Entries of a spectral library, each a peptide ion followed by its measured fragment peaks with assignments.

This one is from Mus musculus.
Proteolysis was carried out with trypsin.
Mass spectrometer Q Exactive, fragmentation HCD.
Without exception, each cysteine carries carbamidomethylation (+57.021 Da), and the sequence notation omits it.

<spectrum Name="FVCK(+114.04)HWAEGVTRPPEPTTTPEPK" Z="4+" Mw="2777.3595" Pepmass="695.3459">
<mz>219.149 226.155 227.102 244.165 247.143 403.173 470.259 472.732 540.234 651.200 659.082 667.087 681.346 711.027 725.876 731.646 786.367 791.739 797.355 803.926 807.057 826.070 839.069 840.086 844.750 845.082 868.440 868.946 871.449 877.765 878.102 903.968 926.397 997.003 1032.498 1065.531 1145.041 1145.539 1155.563 1194.585</mz>
<rel>0.77 0.18 0.04 0.76 0.23 0.04 0.15 0.12 0.10 0.04 0.10 0.05 0.05 0.05 0.05 0.04 0.04 0.16 0.05 0.26 0.05 0.12 0.10 0.05 0.30 1.00 0.21 0.35 0.04 0.05 0.20 0.27 0.04 0.14 0.05 0.05 0.04 0.14 0.04 0.04</rel>
<ann>"a(2)" "y(2)-H2O" "internal PE" "y(2)" "b(2)" "internal CK(+114.04)" "y(4)" "" "internal CK(+114.04)H" "" "" "" "" "" "y(13)²⁺" "" "b(5)" "" "" "y(15)²⁺" "" "" "" "" "y(21)³⁺" "" "y(16)²⁺" "y(16)²⁺ 13C" "" "y(22)³⁺" "b(22)³⁺" "y(17)²⁺" "" "y(18)²⁺" "" "y(19)²⁺" "" "" "" "b(20)-H2O²⁺"</ann>
</spectrum>
Probability: 99%

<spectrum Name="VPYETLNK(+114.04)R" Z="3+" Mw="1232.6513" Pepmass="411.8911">
<mz>86.097 87.056 115.050 120.081 136.076 169.133 175.119 197.128 233.128 237.643 261.123 265.118 293.113 335.887 340.852 354.520 359.860 360.236 378.866 390.166 417.258 457.252 473.199 474.277 491.214 510.777 514.271 531.299 539.289 567.798 577.289 644.387 688.408 745.430 760.428 817.450 874.475 923.489 980.511 1037.530</mz>
<rel>1.00 0.41 0.29 0.12 0.38 0.21 0.31 0.18 0.77 0.08 0.32 0.18 0.22 0.16 0.08 0.09 0.50 0.10 0.09 0.27 0.24 0.08 0.15 0.30 0.25 0.44 0.17 0.56 0.32 0.14 0.11 0.13 0.16 0.32 0.11 0.17 0.33 0.11 0.11 0.13</rel>
<ann>"Imm-L/I" "Imm-N" "" "" "Imm-Y" "a(2)" "y(1)" "b(2)" "internal PY-CO" "" "internal PY" "internal YE-CO" "internal YE" "" "" "" "" "" "y(8)³⁺" "internal PYE" "y(2)" "" "" "" "internal PYET" "" "y(3)-NH3" "y(3)" "" "y(8)²⁺" "" "y(4)" "" "y(5)" "" "" "y(6)" "" "" "y(7)"</ann>
</spectrum>
Probability: 99%

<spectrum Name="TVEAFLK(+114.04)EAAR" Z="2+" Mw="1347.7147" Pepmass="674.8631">
<mz>101.071 110.071 120.081 129.102 133.042 136.075 147.113 159.091 169.134 173.128 175.119 201.087 201.123 330.165 446.236 593.791 688.372 689.367 701.391 732.019 801.454 861.428 948.512 949.520 1019.552 1020.555 1148.590 1149.606</mz>
<rel>0.11 0.49 0.25 0.36 0.10 0.44 0.09 0.10 0.07 1.00 0.11 0.07 0.63 0.08 0.12 0.08 0.21 0.10 0.09 0.12 0.14 0.09 0.11 0.32 0.11 0.25 0.11 0.44</rel>
<ann>"" "" "Imm-F" "" "" "" "" "" "" "a(2)" "y(1)" "internal EA" "b(2)" "b(3)" "y(4)" "" "y(5)" "" "" "" "y(6)" "" "y(7)" "" "y(8)" "" "y(9)" ""</ann>
</spectrum>
Probability: 99%

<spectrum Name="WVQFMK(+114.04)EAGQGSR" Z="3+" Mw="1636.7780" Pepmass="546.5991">
<mz>120.081 129.102 130.065 132.080 159.091 170.059 175.118 186.127 187.086 213.138 228.133 231.112 241.133 248.139 258.160 269.126 286.153 289.136 319.172 372.187 401.212 414.212 416.714 447.228 473.737 502.262 504.250 539.259 575.289 611.286 612.792 667.816 686.315 692.321 704.331 731.648 774.445 946.467 1077.509 1224.569</mz>
<rel>0.20 0.17 0.25 0.20 0.79 0.27 0.24 0.19 0.16 0.06 0.19 0.06 0.49 0.13 1.00 0.06 0.26 0.07 0.27 0.06 0.12 0.18 0.06 0.14 0.13 0.13 0.84 0.12 0.83 0.14 0.06 0.47 0.11 0.07 0.78 0.07 0.19 0.28 0.19 0.13</rel>
<ann>"Imm-F" "" "" "" "Imm-W" "" "y(1)" "" "" "" "internal VQ" "" "" "" "a(2)" "" "b(2)" "" "y(3)" "internal K(+114.04)E" "" "b(3)" "" "y(4)" "y(8)²⁺" "" "y(5)" "y(9)²⁺" "y(6)" "" "y(10)²⁺" "y(11)-H2O²⁺" "y(7)-H2O" "b(5)" "y(7)" "" "" "y(8)" "y(9)" "y(10)"</ann>
</spectrum>
Probability: 99%